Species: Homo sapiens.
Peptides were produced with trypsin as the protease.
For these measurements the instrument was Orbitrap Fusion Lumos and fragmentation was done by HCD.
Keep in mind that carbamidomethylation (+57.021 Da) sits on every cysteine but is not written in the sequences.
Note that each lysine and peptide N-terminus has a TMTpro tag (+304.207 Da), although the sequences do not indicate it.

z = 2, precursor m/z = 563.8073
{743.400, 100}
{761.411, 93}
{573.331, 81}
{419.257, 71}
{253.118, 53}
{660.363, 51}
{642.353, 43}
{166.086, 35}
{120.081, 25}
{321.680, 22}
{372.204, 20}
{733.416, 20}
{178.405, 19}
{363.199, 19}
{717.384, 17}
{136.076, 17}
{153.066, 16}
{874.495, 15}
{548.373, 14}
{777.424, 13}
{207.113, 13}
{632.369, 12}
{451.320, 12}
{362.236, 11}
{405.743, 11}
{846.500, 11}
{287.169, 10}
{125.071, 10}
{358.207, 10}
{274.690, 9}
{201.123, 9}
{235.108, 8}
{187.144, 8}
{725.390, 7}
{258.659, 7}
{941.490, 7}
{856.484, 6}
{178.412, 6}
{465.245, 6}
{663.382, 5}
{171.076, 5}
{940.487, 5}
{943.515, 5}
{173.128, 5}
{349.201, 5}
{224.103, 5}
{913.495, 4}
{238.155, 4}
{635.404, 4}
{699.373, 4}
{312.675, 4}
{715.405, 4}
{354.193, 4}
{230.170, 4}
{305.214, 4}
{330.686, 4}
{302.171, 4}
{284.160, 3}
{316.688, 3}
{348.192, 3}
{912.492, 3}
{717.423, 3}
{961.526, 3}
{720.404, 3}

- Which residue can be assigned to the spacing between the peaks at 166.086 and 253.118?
  The residue matching the gap of 87.032 is serine (S), residue mass 87.032.

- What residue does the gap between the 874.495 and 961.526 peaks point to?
  The step is 87.031; serine (S) has residue mass 87.032 and matches it.

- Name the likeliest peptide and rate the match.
  GGPGSTLSF
Certainty: 99%
Not ruled out: none in contention

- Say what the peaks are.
  743.40 -> b6-H2O; 761.41 -> b6; 573.33 -> b4; 419.26 -> b2; 253.12 -> y2; 660.36 -> b5; 642.35 -> b5-H2O; 166.09 -> y1; 120.08 -> imm. F; 733.42 -> a6; 874.50 -> b7; 632.37 -> a5; 362.24 -> b1; 846.50 -> a7; 201.12 -> internal-LS; 235.11 -> y2-H2O; 856.48 -> b7-H2O; 943.52 -> b8-H2O; 173.13 -> internal-LS-CO; 305.21 -> cleaved tag; 302.17 -> internal-STL; 284.16 -> internal-STL-H2O; 348.19 -> y3-H2O; 961.53 -> b8

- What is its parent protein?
  Telomerase RNA component interacting RNase (TRIR, Q9BQ61), residues 107 to 115.

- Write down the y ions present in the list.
  y1 and y2.

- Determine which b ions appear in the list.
  b1, b2, b4, b5, b6, b7 and b8.